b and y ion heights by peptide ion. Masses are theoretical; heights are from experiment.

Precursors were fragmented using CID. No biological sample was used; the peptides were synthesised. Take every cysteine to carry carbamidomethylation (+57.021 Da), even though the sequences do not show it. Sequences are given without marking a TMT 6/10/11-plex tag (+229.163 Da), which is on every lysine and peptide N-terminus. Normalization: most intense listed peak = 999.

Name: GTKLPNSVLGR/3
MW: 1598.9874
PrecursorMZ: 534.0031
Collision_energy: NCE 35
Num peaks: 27
173.116 11 y3^2
175.119 213 y1
222.650 11 y4^2
232.140 21 y2
287.192 42 b1
323.188 11 y6^2
345.224 85 y3
371.714 21 y7^2
373.252 287 b3^2
388.239 32 b2
428.256 21 y8^2
429.794 765 b4^2
444.293 53 y4
478.321 32 b5^2
578.858 627 b7^2
606.885 159 y9^2
628.392 670 b8^2
645.368 85 y6
657.409 170 y10^2
684.934 584 b9^2
713.445 999 b10^2
742.421 489 y7
745.497 32 b3
855.505 64 y8
858.581 32 b4
1069.677 32 b6
1212.763 32 y9

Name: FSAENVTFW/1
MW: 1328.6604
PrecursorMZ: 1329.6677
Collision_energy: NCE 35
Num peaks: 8
377.239 20 b1
464.271 70 b2
535.308 90 b3
664.350 290 b4
778.393 699 b5
877.462 999 b6
978.509 739 b7
1125.578 859 b8

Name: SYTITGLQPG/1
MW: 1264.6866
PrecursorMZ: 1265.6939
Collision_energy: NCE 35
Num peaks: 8
480.266 10 b2
581.313 50 b3
694.397 90 b4
795.445 110 b5
852.466 150 b6
965.551 340 b7
1093.609 999 b8
1190.662 130 b9

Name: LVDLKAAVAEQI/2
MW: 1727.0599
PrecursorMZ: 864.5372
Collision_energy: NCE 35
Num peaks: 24
343.254 230 b1
442.323 70 b2
460.240 10 y4
549.868 40 b6^2
557.350 300 b3
559.309 10 y5
585.387 290 b7^2
586.366 50 y9^2
634.921 380 b8^2
670.434 330 b4
693.414 70 y11^2
701.383 20 y7
734.961 599 b10^2
798.990 999 b11^2
1027.692 50 b5
1058.641 40 y8
1098.729 50 b6
1169.766 50 b7
1171.725 210 y9
1268.834 50 b8
1286.752 60 y10
1339.871 30 b9
1385.820 50 y11
1468.914 30 b10

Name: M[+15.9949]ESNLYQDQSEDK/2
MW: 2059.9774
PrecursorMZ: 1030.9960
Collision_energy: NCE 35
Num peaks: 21
376.276 999 y1
377.206 233 b1
475.735 67 y6^2
491.303 266 y2
506.248 133 b2
593.280 33 b3
620.345 100 y3
621.296 67 y8^2
707.377 266 y4
820.407 233 b5
835.436 833 y5
950.463 233 y6
983.471 166 b6
1078.521 133 y7
1111.529 100 b7
1226.556 466 b8
1241.585 200 y8
1354.669 100 y9
1468.712 67 y10
1555.744 33 y11
1685.716 166 b12

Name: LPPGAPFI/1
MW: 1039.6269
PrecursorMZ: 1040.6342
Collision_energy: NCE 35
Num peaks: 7
343.254 30 b1
376.223 20 y3
594.381 20 b4
601.334 30 y6
665.418 160 b5
698.387 999 y7
909.540 50 b7

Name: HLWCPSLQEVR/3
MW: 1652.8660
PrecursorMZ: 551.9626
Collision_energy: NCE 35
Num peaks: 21
274.187 60 y2
333.700 130 b3^2
367.229 50 b1
403.230 30 y3
413.715 999 b4^2
414.732 619 y7^2
462.242 30 b5^2
480.313 140 b2
494.748 320 y8^2
505.758 40 b6^2
531.289 130 y4
587.787 20 y9^2
626.329 40 b8^2
644.373 90 y5
666.393 290 b3
690.850 110 b9^2
731.405 70 y6
740.384 20 b10^2
826.423 200 b4
828.457 749 y7
988.488 70 y8